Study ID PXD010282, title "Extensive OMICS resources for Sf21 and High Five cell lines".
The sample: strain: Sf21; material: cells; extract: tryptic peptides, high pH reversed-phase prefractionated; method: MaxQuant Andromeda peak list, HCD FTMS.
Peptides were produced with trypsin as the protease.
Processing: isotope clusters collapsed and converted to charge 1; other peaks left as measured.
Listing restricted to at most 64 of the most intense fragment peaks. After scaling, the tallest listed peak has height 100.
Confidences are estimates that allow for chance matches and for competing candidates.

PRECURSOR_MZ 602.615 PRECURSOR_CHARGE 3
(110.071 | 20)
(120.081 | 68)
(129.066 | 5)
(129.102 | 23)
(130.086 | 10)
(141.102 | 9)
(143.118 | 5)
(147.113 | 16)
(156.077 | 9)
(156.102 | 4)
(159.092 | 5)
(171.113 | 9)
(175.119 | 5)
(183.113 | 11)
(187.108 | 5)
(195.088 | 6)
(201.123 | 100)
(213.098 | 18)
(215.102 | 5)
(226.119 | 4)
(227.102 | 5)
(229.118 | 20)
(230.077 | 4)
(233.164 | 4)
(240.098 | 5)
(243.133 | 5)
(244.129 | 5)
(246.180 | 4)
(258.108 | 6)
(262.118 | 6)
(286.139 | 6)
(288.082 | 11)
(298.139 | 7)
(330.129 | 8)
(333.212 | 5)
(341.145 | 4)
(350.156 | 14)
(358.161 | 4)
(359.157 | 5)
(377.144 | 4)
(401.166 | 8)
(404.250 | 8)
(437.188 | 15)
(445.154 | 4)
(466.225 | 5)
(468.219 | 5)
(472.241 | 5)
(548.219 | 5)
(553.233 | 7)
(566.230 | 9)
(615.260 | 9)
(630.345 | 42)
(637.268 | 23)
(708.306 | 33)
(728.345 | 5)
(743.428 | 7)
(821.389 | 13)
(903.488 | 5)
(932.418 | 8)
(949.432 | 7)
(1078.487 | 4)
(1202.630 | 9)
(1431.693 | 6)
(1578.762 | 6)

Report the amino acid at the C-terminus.
The residue is histidine (H).

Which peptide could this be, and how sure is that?
1. LGDDVDLEQIAAESHGH (confidence 0.99)

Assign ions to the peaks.
110.071  H immonium
143.118  a2
156.077  y1
171.113  b2
195.088  y2-H2O
213.098  y2
286.139  b3
288.082  GDD internal
330.129  DDV internal
350.156  y3
358.161  DLE internal
359.157  AAES internal
401.166  b4
437.188  y4
445.154  DDVD internal
466.225  y9-H2O²⁺
548.219  y5-H2O
566.230  y5
615.260  b6
637.268  y6
708.306  y7
728.345  b7
821.389  y8
932.418  y9-NH3
1078.487  y10

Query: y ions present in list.
y1, y2, y3, y4, y5, y6, y7, y8 and y10.

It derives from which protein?
vesicle-fusing ATPase (LOC118265900, A0A2H1V392, Spodoptera frugiperda), residues 389 to 405; number of other genes with the same peptide: 1.

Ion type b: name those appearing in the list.
b2, b3, b4, b6 and b7.

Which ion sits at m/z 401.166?
What appears at m/z 401.166 is b4, namely the first 4 residues (LGDD), charge 1+.